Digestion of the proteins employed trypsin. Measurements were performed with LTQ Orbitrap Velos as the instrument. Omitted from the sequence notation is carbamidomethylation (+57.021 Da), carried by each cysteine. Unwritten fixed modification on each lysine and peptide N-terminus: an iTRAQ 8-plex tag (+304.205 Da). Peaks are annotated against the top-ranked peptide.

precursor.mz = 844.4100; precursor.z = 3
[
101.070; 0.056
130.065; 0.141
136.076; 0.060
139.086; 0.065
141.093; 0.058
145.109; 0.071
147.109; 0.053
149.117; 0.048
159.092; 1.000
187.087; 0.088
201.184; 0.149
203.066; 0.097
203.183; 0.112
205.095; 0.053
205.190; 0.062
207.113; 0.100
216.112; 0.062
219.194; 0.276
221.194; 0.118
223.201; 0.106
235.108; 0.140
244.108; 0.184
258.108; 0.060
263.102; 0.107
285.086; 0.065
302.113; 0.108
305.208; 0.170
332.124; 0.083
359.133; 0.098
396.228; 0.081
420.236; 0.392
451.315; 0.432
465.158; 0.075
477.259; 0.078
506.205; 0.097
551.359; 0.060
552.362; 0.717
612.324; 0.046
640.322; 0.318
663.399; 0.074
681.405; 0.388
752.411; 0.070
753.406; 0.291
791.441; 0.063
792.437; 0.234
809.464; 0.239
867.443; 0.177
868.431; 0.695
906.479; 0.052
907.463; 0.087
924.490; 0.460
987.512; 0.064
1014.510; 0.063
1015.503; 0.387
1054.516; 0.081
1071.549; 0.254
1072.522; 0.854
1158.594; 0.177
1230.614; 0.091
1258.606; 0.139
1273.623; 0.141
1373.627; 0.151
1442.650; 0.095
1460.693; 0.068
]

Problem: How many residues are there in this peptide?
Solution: Peptide length = 16 residues.

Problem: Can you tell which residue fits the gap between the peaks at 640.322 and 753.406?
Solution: The residue matching the gap of 113.084 is leucine or isoleucine (L/I), residue mass 113.084.

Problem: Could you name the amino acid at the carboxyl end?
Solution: Lysine [K].

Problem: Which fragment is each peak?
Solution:
451.315 y1
552.362 y2
681.405 y3
809.464 y4
924.490 y5
1071.549 y6
1158.594 y7
1273.623 y8
420.236 b1
477.259 b2
640.322 b3
753.406 b4
868.431 b5
1015.503 b6
1072.522 b7
1258.606 b8
1373.627 b9
663.399 y3-H2O
792.437 y4-NH3
396.228 y4-H2O++
906.479 y5-H2O
907.463 y5-NH3
1054.516 b7-H2O
1442.650 b10-H2O
612.324 a3
987.512 a6
203.066 internal DS
205.095 internal FG
207.113 internal SF-CO
216.112 internal GW-CO
235.108 internal SF
244.108 internal GW
258.108 internal QE
263.102 internal DF
302.113 internal WD
359.133 internal GWD
465.158 internal DSFD
506.205 internal DFGW
101.070 imm. Q
136.076 imm. Y
159.092 imm. W

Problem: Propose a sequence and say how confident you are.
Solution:
1) N[Deamidated]GYIDFGWDSFDQETK | near certain, 99%

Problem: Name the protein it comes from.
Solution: Fucoxanthin-chlorophyll a-c binding protein B, chloroplastic (FCPB, Q08585), residues 148 to 163.